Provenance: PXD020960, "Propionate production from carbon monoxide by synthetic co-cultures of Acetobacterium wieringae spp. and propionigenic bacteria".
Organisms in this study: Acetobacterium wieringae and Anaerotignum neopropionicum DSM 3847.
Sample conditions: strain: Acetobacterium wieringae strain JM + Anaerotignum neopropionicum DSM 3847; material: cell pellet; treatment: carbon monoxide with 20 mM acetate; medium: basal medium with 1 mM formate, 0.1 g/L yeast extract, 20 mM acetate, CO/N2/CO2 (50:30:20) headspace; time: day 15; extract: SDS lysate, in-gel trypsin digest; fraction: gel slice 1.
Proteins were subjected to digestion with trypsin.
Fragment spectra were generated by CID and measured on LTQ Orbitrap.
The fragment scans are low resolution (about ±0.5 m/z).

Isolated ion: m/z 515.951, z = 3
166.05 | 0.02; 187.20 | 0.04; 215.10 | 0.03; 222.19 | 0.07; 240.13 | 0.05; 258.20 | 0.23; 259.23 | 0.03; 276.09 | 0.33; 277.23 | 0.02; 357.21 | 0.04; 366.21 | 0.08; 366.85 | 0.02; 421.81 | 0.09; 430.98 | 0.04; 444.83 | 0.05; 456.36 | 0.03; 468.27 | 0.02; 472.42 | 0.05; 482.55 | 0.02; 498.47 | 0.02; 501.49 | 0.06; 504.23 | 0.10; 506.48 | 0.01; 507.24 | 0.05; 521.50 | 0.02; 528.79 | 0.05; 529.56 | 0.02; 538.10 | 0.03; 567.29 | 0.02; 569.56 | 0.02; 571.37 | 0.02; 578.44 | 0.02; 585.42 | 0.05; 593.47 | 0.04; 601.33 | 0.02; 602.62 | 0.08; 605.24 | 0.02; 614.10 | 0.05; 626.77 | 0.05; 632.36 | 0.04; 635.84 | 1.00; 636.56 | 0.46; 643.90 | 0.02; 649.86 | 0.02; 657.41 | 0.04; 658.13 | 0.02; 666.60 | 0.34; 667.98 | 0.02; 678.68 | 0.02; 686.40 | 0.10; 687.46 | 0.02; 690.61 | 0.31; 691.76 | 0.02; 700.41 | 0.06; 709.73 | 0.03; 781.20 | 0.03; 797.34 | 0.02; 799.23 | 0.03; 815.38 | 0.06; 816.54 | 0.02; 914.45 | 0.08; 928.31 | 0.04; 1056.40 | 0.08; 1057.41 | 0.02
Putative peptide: GIAETITQTLLEEK
Confidence: 0.75
Lower-ranked matches: none in contention
Precursor neutral mass: 1544.831 Da
Explained peaks: {"y2-H2O": 258.20, "y2": 276.09, "y7-H2O++": 421.81, "y7++": 430.98, "y9++": 538.10, "b6-H2O": 567.29, "b11++": 571.37, "b6": 585.42, "b12++": 635.84, "b7": 686.40, "b7 13C": 687.46, "b13++": 700.41}